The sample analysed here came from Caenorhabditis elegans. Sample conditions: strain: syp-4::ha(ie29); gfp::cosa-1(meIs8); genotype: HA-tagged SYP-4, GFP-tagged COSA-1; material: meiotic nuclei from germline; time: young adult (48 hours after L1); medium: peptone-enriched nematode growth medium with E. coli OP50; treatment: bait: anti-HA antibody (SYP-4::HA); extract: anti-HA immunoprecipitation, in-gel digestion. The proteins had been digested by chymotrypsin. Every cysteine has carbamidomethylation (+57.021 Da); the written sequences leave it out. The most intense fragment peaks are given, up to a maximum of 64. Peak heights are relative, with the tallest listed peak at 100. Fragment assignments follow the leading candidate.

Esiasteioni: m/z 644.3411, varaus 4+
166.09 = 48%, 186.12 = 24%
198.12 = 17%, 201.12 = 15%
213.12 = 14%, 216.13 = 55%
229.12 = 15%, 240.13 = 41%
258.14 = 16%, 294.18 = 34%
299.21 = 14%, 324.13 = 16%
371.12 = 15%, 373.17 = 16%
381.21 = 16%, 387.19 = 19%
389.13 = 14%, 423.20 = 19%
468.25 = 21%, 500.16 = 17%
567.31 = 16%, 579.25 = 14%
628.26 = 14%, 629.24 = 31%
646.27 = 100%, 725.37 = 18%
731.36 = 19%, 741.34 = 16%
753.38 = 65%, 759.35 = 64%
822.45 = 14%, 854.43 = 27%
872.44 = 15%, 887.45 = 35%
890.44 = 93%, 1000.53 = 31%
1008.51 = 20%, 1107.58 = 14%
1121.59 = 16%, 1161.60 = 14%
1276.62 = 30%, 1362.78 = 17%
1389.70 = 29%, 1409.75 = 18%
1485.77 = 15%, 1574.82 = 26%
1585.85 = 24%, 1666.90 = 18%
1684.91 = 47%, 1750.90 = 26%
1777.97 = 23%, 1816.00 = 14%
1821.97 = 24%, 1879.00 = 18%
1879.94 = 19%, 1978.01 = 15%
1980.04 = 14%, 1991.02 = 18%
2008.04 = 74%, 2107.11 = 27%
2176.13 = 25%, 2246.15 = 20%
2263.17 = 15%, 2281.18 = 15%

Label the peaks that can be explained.
y1+ = 166.09, internal GK = 186.12, internal SK-H2O = 198.12, internal TV = 201.12, internal SK = 216.13, internal DI = 229.12, b2-H2O+ = 240.13, b2+ = 258.14, y2+ = 294.18, internal KLG = 299.21, internal HGE = 324.13, internal GSDI = 373.17, y3+ = 381.21, b3+ = 387.19, internal EGSD = 389.13, internal VHGE = 423.20, y4+ = 468.25, y5+ = 567.31, b6-H2O+ = 628.26, b6-NH3+ = 629.24, b6+ = 646.27, a7+ = 731.36, b7-H2O+ = 741.34, y7+ = 753.38, b7+ = 759.35, y8-H2O+ = 872.44, b8+ = 887.45, y8+ = 890.44, b9+ = 1000.53, y11+ = 1161.60, y12+ = 1276.62, y13+ = 1389.70, y15+ = 1574.82, b15+ = 1585.85, b16-H2O+ = 1666.90, b16+ = 1684.91, y17+ = 1816.00, b17+ = 1821.97, b18+ = 1879.00, a19+ = 1980.04, b19-NH3+ = 1991.02, b19+ = 2008.04, b20+ = 2107.11, b21-H2O+ = 2176.13, b22-H2O+ = 2263.17, b22+ = 2281.18

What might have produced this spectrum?
KEEGSDIKLGKLDATVHGEVSSKF
Match confidence: 99%

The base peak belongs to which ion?
The ion at m/z 646.27 is b6+, corresponding to the first 6 residues (KEEGSD), charge 1+.

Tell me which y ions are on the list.
y1, y2, y3, y4, y5, y7, y8, y11, y12, y13, y15 and y17.

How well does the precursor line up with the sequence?
Compared with the calculated m/z (644.3407), the error amounts to +0.6 ppm.